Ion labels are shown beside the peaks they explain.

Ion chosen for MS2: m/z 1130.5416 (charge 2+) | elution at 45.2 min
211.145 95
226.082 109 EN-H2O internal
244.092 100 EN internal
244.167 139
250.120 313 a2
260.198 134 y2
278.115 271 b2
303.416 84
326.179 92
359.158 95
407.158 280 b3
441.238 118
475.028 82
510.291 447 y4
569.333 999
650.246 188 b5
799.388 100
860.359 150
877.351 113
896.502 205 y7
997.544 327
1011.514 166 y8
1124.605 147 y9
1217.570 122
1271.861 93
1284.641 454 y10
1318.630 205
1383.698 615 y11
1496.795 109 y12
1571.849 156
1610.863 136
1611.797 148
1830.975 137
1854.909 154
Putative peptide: NYENENIVC[+57.0215]LDC[+57.0215]LISYLK (prob. 99%)
Modifications: carbamidomethylation on C9 and carbamidomethylation on C12 | Molecular formula: C98H154N24O33S2 | Calculated mass: 2259.0552 Da | Error: +6.0 ppm | Neutral mass: 2259.069 Da

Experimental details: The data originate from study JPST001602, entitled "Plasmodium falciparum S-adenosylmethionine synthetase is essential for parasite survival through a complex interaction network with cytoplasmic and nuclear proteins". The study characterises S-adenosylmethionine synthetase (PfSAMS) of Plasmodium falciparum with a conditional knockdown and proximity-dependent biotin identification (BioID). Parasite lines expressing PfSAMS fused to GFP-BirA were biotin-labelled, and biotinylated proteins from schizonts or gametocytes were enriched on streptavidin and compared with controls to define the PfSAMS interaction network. Sample details: organism: Plasmodium falciparum; strain: NF54; extract: streptavidin pull-down of biotinylated proteins; method: nanoLC-MS/MS Orbitrap Exploris 480 DDA positive mode. The proteins had been digested by trypsin. Fragmentation was carried out by HCD.